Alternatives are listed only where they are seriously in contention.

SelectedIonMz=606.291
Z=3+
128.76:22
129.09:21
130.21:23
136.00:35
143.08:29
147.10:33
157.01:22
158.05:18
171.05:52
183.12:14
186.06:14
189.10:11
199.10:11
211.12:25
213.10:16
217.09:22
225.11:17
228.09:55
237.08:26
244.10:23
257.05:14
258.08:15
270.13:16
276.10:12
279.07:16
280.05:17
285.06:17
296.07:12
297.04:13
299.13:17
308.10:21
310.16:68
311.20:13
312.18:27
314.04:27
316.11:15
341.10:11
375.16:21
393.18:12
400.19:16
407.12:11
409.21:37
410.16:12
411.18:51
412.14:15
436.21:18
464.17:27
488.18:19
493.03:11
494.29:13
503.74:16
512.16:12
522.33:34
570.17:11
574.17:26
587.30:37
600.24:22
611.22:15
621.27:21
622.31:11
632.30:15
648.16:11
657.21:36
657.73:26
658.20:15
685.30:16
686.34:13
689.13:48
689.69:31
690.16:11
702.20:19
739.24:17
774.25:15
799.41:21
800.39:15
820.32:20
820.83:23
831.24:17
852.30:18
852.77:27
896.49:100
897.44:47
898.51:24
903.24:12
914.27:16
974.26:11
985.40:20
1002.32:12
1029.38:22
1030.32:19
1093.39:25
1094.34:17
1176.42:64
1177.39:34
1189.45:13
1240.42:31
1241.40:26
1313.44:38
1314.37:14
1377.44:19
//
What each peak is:
  147.10 y1 +K
  310.16 y2 +Y
  411.18 y3 +T
  574.17 y4 +Y
  702.20 y5 +Q
  831.24 y6 +E
  1093.39 y8 +DM[+15.9949]
  1240.42 y9 +F
  1377.44 y10 +H
  689.13 y10²⁺
  739.24 y11²⁺ +V
  774.25 y12²⁺ +A
  852.30 y14²⁺ +GV
  171.05 b2 +LG
  270.13 b3 +V
  341.10 b4 +A
  129.09 y1-H2O
  393.18 y3-H2O
  685.30 y5-NH3
  143.08 a2
  600.24 p-H2O³⁺
  136.00 imm(Y)
  412.14 y3 13C
  1094.34 y8 13C
  1241.40 y9 13C
Proposed sequence: LGVAVHFDM[+15.9949]EQYTYK - confident, 99%
Molecular formula: C83H121N19O25S | Calculated monoisotopic mass: 1815.8502 Da | Share of listed intensity explained: 29% | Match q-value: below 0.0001 | Species: Trichodesmium erythraeum | Residues whose order the peaks leave open: D8-M9

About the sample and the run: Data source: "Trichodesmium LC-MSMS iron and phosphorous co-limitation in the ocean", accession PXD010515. Organism: Trichodesmium erythraeum IMS101. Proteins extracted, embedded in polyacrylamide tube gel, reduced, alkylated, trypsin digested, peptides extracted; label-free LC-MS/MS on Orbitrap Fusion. Recorded for this sample: strain: IMS101. The protease used was trypsin. Instrument: Orbitrap Fusion. Low-resolution MS/MS; allow 0.5 m/z on fragment masses.